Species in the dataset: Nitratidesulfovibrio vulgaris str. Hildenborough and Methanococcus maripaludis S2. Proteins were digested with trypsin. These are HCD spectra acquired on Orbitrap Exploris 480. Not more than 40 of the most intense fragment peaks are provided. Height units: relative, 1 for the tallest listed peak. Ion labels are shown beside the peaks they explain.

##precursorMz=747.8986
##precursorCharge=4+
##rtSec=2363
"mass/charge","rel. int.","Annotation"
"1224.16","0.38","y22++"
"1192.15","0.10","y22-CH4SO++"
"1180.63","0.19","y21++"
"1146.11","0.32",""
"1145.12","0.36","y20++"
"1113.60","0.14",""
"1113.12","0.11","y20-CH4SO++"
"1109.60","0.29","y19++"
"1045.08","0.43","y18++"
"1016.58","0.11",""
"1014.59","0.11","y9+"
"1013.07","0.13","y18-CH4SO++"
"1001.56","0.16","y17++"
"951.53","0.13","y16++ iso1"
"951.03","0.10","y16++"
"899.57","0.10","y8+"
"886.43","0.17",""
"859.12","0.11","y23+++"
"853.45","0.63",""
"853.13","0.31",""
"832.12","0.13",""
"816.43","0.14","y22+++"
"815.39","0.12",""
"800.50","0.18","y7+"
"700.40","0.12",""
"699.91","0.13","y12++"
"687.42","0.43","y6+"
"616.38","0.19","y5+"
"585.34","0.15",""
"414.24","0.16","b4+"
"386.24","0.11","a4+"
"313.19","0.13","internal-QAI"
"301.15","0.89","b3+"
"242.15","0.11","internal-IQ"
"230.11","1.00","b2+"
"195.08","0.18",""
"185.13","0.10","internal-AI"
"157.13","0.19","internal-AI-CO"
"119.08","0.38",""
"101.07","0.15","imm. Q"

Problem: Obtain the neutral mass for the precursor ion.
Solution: The calculation (m/z − 1.00728) × 4 returns 2987.565 Da.

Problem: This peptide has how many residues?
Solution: Residue count: 27.

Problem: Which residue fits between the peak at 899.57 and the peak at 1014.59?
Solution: The observed gap, 115.02, agrees with the residue mass of aspartate (D), 115.03.

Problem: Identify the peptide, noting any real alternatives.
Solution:
- TQAIQSAAESTEM[Oxidation]LLRIDDVIAAEKLR: very high

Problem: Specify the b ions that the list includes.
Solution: b2, b3 and b4.

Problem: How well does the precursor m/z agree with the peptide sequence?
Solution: Error +1.9 ppm vs. calculated m/z 747.8972.